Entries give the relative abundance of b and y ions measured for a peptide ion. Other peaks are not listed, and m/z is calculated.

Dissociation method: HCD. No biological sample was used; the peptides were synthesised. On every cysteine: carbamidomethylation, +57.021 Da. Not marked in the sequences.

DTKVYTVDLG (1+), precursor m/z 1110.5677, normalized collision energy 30
#1 345.177 (38) <b(3)>
#2 444.245 (100) <b(4)>
#3 607.309 (37) <b(5)>
#4 708.356 (30) <b(6)>
#5 807.425 (26) <b(7)>
#6 922.452 (29) <b(8)>
#7 995.541 (6) <y(9)>
#8 1035.536 (11) <b(9)>

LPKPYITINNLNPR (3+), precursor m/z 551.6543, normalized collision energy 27
#1 175.119 (3) <y(1)>
#2 211.144 (3) <b(2)>
#3 250.153 (1) <y(4)(2+)>
#4 272.172 (23) <y(2)>
#5 307.174 (1) <y(5)(2+)>
#6 339.239 (4) <b(3)>
#7 356.723 (2) <b(6)(2+)>
#8 364.196 (5) <y(6)(2+)>
#9 386.215 (33) <y(3)>
#10 407.247 (12) <b(7)(2+)>
#11 420.738 (4) <y(7)(2+)>
#12 463.789 (4) <b(8)(2+)>
#13 471.262 (3) <y(8)(2+)>
#14 499.299 (29) <y(4)>
#15 520.811 (5) <b(9)(2+)>
#16 577.832 (8) <b(10)(2+)>
#17 599.355 (10) <b(5)>
#18 613.342 (38) <y(5)>
#19 634.374 (2) <b(11)(2+)>
#20 657.862 (5) <y(11)(2+)>
#21 712.439 (21) <b(6)>
#22 721.909 (5) <y(12)(2+)>
#23 727.385 (100) <y(6)>
#24 770.436 (12) <y(13)(2+)>
#25 813.487 (43) <b(7)>
#26 840.469 (17) <y(7)>
#27 926.571 (12) <b(8)>
#28 941.516 (11) <y(8)>
#29 1040.614 (4) <b(9)>
#30 1154.657 (3) <b(10)>
#31 1314.716 (3) <y(11)>

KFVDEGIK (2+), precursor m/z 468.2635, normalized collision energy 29
#1 147.113 (38) <y(1)>
#2 260.197 (6) <y(2)>
#3 276.171 (8) <b(2)>
#4 317.218 (24) <y(3)>
#5 375.239 (5) <b(3)>
#6 446.261 (42) <y(4)>
#7 490.266 (13) <b(4)>
#8 561.288 (22) <y(5)>
#9 619.309 (3) <b(5)>
#10 660.356 (64) <y(6)>
#11 676.330 (8) <b(6)>
#12 789.414 (10) <b(7)>
#13 807.425 (100) <y(7)>

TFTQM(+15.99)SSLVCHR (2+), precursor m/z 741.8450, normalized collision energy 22
#1 175.119 (11) <y(1)>
#2 249.123 (14) <b(2)>
#3 312.178 (11) <y(2)>
#4 350.171 (5) <b(3)>
#5 472.209 (38) <y(3)>
#6 567.263 (14) <y(9)(2+)>
#7 571.277 (17) <y(4)>
#8 617.787 (100) <y(10)(2+)>
#9 625.265 (6) <b(5)>
#10 684.361 (6) <y(5)>
#11 771.393 (13) <y(6)>
#12 858.425 (26) <y(7)>
#13 912.413 (5) <b(8)>
#14 1005.460 (25) <y(8)>
#15 1011.482 (7) <b(9)>
#16 1133.519 (8) <y(9)>
#17 1234.567 (12) <y(10)>
#18 1308.571 (9) <b(11)>